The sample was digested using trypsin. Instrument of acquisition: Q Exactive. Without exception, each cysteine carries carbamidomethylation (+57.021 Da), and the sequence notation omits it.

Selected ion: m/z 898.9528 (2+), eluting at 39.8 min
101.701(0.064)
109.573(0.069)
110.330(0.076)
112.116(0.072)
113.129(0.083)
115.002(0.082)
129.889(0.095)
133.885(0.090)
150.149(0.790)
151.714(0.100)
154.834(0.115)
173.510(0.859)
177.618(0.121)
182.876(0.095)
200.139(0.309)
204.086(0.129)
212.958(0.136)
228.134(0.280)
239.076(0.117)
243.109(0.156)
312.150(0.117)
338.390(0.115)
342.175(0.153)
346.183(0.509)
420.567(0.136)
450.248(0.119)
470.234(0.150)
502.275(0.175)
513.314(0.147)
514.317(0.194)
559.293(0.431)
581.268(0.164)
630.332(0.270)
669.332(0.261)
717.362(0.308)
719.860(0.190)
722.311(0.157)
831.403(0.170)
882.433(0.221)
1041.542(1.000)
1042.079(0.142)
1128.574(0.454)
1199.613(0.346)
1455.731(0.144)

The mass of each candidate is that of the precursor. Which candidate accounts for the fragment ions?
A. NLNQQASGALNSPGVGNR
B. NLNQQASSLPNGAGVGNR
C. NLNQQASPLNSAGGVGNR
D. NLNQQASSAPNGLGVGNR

Option C, NLNQQASPLNSAGGVGNR.

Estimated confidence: 0.99
Annotated peaks: [(346.18, "y3"), (502.28, "y5"), (559.29, "y6"), (630.33, "y7"), (717.36, "y8"), (831.40, "y9"), (1041.54, "y11"), (1128.57, "y12"), (1199.61, "y13"), (1455.73, "y15"), (228.13, "b2"), (342.18, "b3"), (470.23, "b4"), (669.33, "b6"), (719.86, "y15-NH3^2+"), (581.27, "b5-NH3"), (200.14, "a2"), (243.11, "int(NQ)")]